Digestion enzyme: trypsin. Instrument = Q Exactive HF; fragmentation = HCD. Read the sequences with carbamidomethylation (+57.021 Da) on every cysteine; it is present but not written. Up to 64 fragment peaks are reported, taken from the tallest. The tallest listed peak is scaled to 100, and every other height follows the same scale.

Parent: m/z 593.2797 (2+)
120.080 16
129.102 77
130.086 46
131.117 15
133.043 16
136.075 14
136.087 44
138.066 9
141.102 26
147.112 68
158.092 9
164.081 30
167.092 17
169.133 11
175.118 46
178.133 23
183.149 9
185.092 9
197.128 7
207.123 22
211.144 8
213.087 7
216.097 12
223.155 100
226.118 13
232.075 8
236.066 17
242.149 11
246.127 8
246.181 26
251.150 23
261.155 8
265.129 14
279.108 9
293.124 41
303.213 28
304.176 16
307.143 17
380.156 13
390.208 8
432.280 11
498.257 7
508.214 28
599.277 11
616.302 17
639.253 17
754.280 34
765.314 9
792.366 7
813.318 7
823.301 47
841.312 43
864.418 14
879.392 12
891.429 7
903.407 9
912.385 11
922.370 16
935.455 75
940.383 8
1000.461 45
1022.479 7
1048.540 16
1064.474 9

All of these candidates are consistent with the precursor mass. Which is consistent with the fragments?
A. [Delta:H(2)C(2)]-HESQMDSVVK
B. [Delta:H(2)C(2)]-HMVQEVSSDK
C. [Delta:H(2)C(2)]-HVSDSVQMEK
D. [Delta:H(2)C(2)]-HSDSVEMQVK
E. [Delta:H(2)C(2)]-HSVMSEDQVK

Result: A, [Delta:H(2)C(2)]-HESQMDSVVK.

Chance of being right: 85%
Fragment annotation: y1-18 129.102, y1 147.112, b7-18 823.301, y1-17 130.086, a1 136.087, b7 841.312, b2 293.124, b6 754.280, b1 164.081, b4 508.214, y2 246.181, b5 639.253, b8-18 922.370, a2 265.129, b3 380.156, a8 912.385, y4 432.280, b8 940.383, y9 1022.479, a7 813.318